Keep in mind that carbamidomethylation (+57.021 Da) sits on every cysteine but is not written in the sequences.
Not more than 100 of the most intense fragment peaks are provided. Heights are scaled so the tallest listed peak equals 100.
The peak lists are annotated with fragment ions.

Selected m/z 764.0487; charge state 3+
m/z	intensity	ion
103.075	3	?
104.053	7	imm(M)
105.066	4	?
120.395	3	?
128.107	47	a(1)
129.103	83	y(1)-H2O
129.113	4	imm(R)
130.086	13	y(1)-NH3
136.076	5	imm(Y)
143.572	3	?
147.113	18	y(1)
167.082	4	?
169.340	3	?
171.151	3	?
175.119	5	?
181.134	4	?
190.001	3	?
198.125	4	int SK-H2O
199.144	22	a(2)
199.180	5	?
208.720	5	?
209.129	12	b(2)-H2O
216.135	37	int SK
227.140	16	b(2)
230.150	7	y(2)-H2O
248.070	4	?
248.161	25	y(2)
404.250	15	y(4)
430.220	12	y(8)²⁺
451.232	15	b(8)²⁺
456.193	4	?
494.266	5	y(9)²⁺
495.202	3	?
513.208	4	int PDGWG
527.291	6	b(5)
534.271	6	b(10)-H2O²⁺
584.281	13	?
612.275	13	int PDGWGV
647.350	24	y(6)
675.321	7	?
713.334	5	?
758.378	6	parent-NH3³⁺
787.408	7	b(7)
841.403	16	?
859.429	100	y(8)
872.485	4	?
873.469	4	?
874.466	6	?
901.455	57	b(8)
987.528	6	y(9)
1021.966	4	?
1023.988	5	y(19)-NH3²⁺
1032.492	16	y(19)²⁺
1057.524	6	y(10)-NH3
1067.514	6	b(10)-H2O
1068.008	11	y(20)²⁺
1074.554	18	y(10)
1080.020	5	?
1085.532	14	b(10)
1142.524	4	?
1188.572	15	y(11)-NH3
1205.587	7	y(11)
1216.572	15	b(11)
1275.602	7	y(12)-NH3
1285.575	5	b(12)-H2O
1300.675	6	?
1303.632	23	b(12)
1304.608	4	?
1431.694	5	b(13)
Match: (+42.01)-IASGRPYNPSMSKPDGWGVTK
Est. probability: 0.80
Could also be: nothing close
Precursor neutral mass: 2289.124 Da

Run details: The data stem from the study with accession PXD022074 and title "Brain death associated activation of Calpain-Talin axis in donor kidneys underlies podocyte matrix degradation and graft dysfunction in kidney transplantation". This sample is of Homo sapiens origin. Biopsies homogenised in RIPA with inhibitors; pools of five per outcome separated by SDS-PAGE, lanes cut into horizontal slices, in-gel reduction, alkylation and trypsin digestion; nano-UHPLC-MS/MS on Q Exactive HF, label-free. Recorded for this sample: run type: fraction series; material: kidney cortex biopsy, pooled; fraction: gel slice 15. The peptides come from proteins digested with trypsin. The mass spectrometer used for acquisition was Q Exactive HF.